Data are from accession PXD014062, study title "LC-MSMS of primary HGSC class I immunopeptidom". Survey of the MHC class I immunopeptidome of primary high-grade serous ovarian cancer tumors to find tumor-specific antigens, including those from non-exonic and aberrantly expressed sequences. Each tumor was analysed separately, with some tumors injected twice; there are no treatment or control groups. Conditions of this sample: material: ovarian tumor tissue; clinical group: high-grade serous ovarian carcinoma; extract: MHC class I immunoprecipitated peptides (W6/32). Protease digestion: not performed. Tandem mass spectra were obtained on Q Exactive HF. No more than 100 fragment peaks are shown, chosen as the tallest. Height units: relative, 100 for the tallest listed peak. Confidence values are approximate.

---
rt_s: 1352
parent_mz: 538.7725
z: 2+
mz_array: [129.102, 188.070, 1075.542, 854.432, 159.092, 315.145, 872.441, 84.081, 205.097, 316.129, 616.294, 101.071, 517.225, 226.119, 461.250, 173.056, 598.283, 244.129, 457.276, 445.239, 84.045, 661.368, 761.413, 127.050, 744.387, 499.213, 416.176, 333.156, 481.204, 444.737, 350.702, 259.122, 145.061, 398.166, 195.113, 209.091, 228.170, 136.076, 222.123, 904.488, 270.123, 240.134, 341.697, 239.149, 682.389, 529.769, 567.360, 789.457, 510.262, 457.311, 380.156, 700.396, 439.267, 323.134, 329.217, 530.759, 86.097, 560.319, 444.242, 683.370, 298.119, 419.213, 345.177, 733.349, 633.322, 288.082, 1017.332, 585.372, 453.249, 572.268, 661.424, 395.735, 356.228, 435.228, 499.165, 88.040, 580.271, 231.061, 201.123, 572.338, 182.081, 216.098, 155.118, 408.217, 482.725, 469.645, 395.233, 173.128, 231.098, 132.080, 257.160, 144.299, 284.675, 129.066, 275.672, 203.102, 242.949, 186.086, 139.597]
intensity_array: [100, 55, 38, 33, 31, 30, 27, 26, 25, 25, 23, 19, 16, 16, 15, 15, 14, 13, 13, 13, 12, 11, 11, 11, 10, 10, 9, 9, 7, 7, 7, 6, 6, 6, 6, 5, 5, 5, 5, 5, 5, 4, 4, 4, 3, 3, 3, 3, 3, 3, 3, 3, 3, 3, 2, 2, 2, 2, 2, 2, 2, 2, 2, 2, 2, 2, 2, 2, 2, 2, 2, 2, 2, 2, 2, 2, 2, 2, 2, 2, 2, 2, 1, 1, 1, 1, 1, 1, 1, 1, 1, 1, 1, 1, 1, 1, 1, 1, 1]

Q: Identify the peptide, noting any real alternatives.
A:
1) GDDKTVKQW | 99%

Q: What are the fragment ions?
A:
205.10,y1
333.16,y2
461.25,y3
560.32,y4
661.37,y5
789.46,y6
395.23,y6++
904.49,y7
510.26,y8++
173.06,b2
288.08,b3
416.18,b4
517.23,b5
616.29,b6
744.39,b7
872.44,b8
315.15,y2-H2O
316.13,y2-NH3
398.17,b4-H2O
499.21,b5-H2O
598.28,b6-H2O
854.43,b8-H2O
145.06,a2
529.77,p-H2O++
329.22,KTV internal
345.18,DKT internal
356.23,VKQ internal
444.24,DKTV internal
457.28,TVKQ internal
457.31,KTVK internal
84.05,imm Q-NH3
84.08,imm K-NH3
88.04,imm D
101.07,imm Q
159.09,imm W

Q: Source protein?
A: DDB1- and CUL4-associated factor 13 (DCAF13, Q9NV06), residues 128 to 136.